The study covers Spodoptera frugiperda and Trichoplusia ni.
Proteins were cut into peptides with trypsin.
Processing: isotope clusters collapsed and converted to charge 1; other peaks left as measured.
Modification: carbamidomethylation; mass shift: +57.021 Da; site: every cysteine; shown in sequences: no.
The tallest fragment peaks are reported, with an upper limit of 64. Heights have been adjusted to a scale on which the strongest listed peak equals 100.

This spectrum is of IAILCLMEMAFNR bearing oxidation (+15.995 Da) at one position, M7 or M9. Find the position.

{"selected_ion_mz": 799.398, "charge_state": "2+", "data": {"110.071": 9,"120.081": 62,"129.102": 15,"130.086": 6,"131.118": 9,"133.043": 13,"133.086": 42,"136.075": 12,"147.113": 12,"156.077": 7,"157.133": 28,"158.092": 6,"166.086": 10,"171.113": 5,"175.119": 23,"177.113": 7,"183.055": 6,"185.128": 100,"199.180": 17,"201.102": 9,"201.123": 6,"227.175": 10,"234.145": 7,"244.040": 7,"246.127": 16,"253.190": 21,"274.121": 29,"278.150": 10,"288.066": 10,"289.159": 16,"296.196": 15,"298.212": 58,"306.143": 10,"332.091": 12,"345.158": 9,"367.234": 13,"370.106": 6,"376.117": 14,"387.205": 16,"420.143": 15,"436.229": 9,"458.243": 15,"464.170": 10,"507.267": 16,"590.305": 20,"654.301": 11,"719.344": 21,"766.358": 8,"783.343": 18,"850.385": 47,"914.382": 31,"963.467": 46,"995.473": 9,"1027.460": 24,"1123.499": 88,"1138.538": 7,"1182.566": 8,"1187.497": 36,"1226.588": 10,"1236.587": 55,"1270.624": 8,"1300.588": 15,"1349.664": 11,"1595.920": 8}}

M9 bears the modification, and the peptide is IAILCLMEM(ox)AFNR. M9, not M7, is consistent with y5 at 654.301 and y6 at 783.343.

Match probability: 0.99
Assignments: 175.119 (y1), 289.159 (y2), 436.229 (y3), 507.267 (y4), 654.301 (y5), 783.343 (y6), 914.382 (y7), 1027.460 (y8), 1187.497 (y9), 1300.588 (y10), 185.128 (b2), 298.212 (b3), 158.092 (y1-NH3), 590.305 (y5-CH4SO), 719.344 (y6-CH4SO), 850.385 (y7-CH4SO), 963.467 (y8-CH4SO), 1123.499 (y9-CH4SO), 1236.587 (y10-CH4SO), 1349.664 (y11-CH4SO), 157.133 (a2), 387.205 (internal ILC), 458.243 (internal AILC), 120.081 (imm F), 133.043 (imm C(cam))